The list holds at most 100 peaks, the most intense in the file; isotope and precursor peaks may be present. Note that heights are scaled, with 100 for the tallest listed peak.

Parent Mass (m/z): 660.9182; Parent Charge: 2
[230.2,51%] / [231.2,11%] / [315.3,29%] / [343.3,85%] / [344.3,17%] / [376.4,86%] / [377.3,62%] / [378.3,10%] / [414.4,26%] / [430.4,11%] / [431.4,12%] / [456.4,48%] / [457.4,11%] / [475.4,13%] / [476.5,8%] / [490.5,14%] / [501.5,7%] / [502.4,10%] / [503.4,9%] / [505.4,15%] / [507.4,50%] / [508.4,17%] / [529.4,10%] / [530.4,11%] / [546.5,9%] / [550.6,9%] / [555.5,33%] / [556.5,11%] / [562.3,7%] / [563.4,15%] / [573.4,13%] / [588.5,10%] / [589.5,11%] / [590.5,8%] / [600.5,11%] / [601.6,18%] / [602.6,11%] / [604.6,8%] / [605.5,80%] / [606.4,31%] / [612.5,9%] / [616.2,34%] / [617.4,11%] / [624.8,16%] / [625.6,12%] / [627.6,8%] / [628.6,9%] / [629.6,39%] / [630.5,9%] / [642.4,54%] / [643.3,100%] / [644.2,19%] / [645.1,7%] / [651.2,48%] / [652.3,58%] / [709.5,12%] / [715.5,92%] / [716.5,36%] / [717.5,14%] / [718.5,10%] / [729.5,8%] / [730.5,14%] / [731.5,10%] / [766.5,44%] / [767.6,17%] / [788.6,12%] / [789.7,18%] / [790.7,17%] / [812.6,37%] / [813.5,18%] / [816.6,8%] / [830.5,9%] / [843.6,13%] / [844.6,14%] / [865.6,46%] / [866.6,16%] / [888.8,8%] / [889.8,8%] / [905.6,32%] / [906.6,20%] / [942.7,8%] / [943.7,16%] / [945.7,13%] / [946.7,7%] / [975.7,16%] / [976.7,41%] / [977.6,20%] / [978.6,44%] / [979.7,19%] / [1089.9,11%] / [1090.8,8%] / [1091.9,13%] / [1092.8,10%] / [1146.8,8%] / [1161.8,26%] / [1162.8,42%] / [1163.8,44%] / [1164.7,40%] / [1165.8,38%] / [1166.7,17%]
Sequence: [TMT6plex]-LIVGGFEK[TMT6plex] (0.99)
Modified residues: a TMT 6/10/11-plex tag on the N-terminus and a TMT 6/10/11-plex tag on K8; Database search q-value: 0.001; From protein: Lysine--tRNA ligase (lysS, Q31KH4); Order not fixed by the main ion series: G5-F6
Fragment annotation:
m/z 376.4: y(1)+
m/z 505.4: y(2)+
m/z 709.5: y(4)+
m/z 766.5: y(5)+
m/z 865.6: y(6)+
m/z 978.6: y(7)+
m/z 343.3: b(1)+
m/z 456.4: b(2)+
m/z 555.5: b(3)+
m/z 612.5: b(4)+
m/z 816.6: b(6)+
m/z 945.7: b(7)+
m/z 315.3: a(1)+
m/z 457.4: b(2)+ isotope
m/z 556.5: b(3)+ isotope
m/z 767.6: y(5)+ isotope
m/z 866.6: y(6)+ isotope
m/z 946.7: b(7)+ isotope
m/z 979.7: y(7)+ isotope

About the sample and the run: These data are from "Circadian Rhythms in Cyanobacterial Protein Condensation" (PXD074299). The sample comes from Synechococcus elongatus PCC 7942 = FACHB-805. Experimental condition: strain: PCC 7942; time: dusk; extract: soluble supernatant fraction. Cleaved with trypsin. Instrument and fragmentation method: Orbitrap Fusion Lumos, CID. Expect fragment mass errors of up to 0.5 m/z.